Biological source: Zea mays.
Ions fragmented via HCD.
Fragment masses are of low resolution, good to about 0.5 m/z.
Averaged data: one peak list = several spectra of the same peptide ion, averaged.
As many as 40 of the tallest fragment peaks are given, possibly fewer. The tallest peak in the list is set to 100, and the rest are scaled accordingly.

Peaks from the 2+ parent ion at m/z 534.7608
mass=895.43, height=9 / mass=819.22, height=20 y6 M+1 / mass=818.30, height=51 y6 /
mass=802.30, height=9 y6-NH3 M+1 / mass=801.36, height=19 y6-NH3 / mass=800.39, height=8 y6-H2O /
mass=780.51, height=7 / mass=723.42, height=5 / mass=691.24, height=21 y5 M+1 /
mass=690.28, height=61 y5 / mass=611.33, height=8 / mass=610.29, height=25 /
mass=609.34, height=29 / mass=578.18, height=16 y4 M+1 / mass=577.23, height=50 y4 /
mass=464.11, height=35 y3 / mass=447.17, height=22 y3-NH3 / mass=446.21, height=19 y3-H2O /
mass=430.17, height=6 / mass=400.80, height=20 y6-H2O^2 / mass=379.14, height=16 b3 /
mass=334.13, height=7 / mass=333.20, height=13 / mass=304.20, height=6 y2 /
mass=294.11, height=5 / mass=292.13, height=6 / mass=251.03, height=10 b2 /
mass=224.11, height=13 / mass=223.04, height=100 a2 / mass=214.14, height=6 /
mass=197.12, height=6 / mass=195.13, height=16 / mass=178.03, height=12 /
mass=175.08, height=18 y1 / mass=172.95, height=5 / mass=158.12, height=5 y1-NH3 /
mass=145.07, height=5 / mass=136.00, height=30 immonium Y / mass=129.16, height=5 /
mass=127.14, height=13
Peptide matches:
1. SYQLLC(cam)ER | 0.99
Modifications: carbamidomethylation on C6; Monoisotopic mass: 1067.5070 Da; Matched intensity: 73%; Backbone bonds with an ion: 6 of 7